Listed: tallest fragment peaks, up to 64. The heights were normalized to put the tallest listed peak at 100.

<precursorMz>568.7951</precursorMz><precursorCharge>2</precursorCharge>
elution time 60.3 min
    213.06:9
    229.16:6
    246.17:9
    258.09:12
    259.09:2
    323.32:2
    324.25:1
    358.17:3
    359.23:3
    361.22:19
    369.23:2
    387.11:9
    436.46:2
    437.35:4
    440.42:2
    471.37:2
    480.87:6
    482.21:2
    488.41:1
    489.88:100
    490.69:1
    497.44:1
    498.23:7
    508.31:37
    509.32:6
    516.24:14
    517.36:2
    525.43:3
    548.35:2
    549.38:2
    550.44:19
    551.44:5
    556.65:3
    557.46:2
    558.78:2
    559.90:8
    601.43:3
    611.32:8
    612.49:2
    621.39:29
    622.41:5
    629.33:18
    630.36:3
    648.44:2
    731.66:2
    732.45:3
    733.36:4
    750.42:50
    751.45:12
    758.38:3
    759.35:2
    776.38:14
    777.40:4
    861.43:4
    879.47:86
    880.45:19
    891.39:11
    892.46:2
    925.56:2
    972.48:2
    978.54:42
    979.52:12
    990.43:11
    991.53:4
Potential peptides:
1) SAVEEIFDVK | 99%
Modified residues: none | Formula: C51H81N11O18 | Error: -0.4 ppm | Share of listed intensity explained: 87% | Backbone bonds with an ion: 9 of 9 | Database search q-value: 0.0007 | Precursor neutral mass: 1135.576 Da
What each peak is: 489.88 -> y8++; 879.47 -> y7; 750.42 -> y6; 978.54 -> y8; 508.31 -> y4; 621.39 -> y5; 880.45 -> y7 isotope; 361.22 -> y3; 629.33 -> b6; 776.38 -> b7; 516.24 -> b5; 979.52 -> y8 isotope; 258.09 -> b3; 751.45 -> y6 isotope; 990.43 -> b9; 891.39 -> b8; 246.17 -> y2; 387.11 -> b4; 611.32 -> b6-H2O; 559.90 -> p-H2O++; 498.23 -> b5-H2O; 229.16 -> y2-NH3; 509.32 -> y4 isotope; 622.41 -> y5 isotope; 777.40 -> b7 isotope; 861.43 -> y7-H2O; 991.53 -> b9 isotope; 733.36 -> y6-NH3; 758.38 -> b7-H2O; 732.45 -> y6-H2O; 525.43 -> y9++; 630.36 -> b6 isotope; 517.36 -> b5 isotope; 892.46 -> b8 isotope; 972.48 -> b9-H2O; 612.49 -> b6-H2O isotope; 759.35 -> b7-H2O isotope

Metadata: The digest was prepared with trypsin. Fragmentation by CID; spectra measured on LTQ Orbitrap Velos. Expect fragment mass errors of up to 0.5 m/z.